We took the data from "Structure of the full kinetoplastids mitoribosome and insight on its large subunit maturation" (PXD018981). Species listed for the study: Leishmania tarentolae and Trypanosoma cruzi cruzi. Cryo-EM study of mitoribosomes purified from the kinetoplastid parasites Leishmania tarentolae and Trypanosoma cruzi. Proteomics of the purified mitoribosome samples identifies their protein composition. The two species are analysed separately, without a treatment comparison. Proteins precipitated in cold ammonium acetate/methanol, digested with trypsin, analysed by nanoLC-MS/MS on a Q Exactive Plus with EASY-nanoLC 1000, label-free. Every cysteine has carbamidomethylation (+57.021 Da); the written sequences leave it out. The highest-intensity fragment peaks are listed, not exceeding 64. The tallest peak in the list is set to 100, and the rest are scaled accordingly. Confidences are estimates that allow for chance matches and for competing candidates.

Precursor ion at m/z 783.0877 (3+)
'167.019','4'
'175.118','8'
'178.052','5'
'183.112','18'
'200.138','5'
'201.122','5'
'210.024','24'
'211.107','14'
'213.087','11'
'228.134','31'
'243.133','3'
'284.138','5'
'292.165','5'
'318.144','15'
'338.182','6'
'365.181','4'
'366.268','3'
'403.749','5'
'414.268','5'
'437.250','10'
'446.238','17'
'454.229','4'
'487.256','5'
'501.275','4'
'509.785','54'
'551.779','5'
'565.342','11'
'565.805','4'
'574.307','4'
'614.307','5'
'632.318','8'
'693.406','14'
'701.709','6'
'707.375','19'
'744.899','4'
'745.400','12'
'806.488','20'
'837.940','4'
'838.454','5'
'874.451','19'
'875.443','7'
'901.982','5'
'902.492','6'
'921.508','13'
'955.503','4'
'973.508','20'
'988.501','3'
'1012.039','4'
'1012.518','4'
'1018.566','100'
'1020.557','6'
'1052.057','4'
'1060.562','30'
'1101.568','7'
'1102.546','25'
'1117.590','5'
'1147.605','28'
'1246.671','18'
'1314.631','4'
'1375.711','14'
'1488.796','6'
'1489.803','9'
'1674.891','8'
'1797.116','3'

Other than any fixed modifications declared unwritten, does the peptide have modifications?
Yes, record acetylation on K3.

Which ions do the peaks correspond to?
- 175.118: y1
- 338.182: y2
- 437.250: y3
- 565.342: y4
- 693.406: y5
- 806.488: y6
- 403.749: y6^2+
- 921.508: y7
- 1018.566: y8
- 509.785: y8^2+
- 1147.605: y9
- 574.307: y9^2+
- 1246.671: y10
- 1375.711: y11
- 1488.796: y12
- 744.899: y12^2+
- 1674.891: y13
- 837.940: y13^2+
- 901.982: y14^2+
- 1101.568: b8
- 501.275: y8-NH3^2+
- 365.181: b3-NH3
- 955.503: b7-NH3
- 213.087: int PD
- 243.133: int LE
- 292.165: int YK
- 454.229: int PDIQ
- 745.400: int PK(+42.01)YKW
- 838.454: y13^2+ 13C
- 902.492: y14^2+ 13C
- 1489.803: y12 13C

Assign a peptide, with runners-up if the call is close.
#1 NPK(+42.01)YKWLEVEPDIQKVYR	90%
#2 (+42.01)-NPKYKWLEVEPDIQKVYR	5%

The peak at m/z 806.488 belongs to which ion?
m/z 806.488 is assigned as y6, that is, the last 6 residues (IQKVYR), charge 1+.

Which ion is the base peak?
The signal at m/z 1018.566 corresponds to y8, namely the last 8 residues (PDIQKVYR), charge 1+.

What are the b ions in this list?
b8.

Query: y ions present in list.
y1, y2, y3, y4, y5, y6, y7, y8, y9, y10, y11, y12, y13 and y14.